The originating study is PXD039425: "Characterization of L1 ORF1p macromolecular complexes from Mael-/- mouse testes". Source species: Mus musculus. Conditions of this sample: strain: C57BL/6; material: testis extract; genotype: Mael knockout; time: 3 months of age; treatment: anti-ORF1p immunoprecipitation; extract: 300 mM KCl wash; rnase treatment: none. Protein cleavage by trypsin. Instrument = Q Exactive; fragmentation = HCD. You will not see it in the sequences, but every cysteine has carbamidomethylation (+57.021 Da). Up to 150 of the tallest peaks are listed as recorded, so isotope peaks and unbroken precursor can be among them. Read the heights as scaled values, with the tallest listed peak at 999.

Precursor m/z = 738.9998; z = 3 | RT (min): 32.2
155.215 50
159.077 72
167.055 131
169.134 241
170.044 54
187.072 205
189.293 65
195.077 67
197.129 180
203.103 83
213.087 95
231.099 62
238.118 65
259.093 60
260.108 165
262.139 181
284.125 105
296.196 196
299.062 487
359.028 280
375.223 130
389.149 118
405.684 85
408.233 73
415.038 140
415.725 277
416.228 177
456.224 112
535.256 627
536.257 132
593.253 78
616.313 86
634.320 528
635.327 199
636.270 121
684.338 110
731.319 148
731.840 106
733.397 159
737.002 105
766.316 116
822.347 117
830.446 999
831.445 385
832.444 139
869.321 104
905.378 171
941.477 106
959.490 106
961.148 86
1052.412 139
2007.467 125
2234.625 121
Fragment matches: internal AS 159.077 | internal PV-28 169.134 | internal EG 187.072 | internal PV 197.129 | a2 203.103 | b2-18 213.087 | b2 231.099 | internal EE 259.093 | internal VC 260.108 | y2 262.139 | b3-18 284.125 | internal PVV 296.196 | y3 375.223 | internal CLD 389.149 | y7^2+ 415.725 | y7^2+ isotope 416.228 | y4 535.256 | y4 isotope 536.257 | y5-18 616.313 | y5 634.320 | y5 isotope 635.327 | b6-18 636.270 | internal PVVCLD 684.338 | y6 733.397 | b7-17 766.316 | b8-18 822.347 | y7 830.446 | y7 isotope 831.445 | y7 2nd isotope 832.444 | y8-18 941.477 | y8 959.490 | b10-18 1052.412
Best match: ETASQHEGTEGEEPVVCLDK
Reliability: fairly high, 90%
Chemical formula: C90H143N25O38S | Calculated mass: 2213.9747 Da | Precursor error: +1.3 ppm | Cleavages seen: 8 of 19 | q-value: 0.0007 | Neutral mass: 2213.978 Da | Order taken from the database: E1-T2, A3-E12, D19-K20